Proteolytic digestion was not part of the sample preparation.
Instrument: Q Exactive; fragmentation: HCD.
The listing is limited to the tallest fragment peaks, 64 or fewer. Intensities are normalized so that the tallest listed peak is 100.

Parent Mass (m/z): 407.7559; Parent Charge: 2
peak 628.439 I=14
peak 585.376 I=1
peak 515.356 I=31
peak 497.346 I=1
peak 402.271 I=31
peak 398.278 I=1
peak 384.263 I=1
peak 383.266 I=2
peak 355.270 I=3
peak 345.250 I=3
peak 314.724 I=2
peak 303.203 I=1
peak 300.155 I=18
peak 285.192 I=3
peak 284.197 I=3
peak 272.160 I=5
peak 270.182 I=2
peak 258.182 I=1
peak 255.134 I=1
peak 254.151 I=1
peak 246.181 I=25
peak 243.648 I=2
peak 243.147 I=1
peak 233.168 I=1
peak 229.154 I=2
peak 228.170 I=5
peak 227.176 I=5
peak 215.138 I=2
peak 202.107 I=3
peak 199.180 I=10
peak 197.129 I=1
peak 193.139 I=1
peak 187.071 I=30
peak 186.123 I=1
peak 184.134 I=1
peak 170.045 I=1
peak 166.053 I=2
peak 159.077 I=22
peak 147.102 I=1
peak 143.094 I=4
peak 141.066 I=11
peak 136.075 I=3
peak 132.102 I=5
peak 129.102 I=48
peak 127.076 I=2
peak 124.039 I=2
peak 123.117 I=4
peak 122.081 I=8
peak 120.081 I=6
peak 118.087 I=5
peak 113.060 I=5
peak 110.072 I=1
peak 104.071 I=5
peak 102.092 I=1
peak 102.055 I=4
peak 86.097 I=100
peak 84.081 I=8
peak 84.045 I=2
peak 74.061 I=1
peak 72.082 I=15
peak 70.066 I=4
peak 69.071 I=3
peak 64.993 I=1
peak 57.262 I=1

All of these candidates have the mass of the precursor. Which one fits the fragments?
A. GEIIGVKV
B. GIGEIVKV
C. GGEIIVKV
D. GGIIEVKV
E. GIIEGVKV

A, namely GEIIGVKV. For the b and y ions, the match counts are 10 for A, 3 for B, 3 for C, 3 for D and 5 for E.

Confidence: secure
Fragment assignments:
immonium V 72.082
immonium E-H2O 84.045
immonium K-NH3 84.081
immonium L/I 86.097
immonium E 102.055
y1 118.087
a2 159.077
b2 187.071
internal II-CO 199.180
internal II 227.176
y2-H2O 228.170
y2-NH3 229.154
y2 246.181
y5 2+ 258.182
internal IGV 270.182
a3 272.160
internal IIG 284.197
internal GVK 285.192
b3 300.155
y6 2+ 314.724
y3 345.250
internal IIGV 383.266
y4-H2O 384.263
internal IGVK 398.278
y4 402.271
y5 515.356
y6 628.439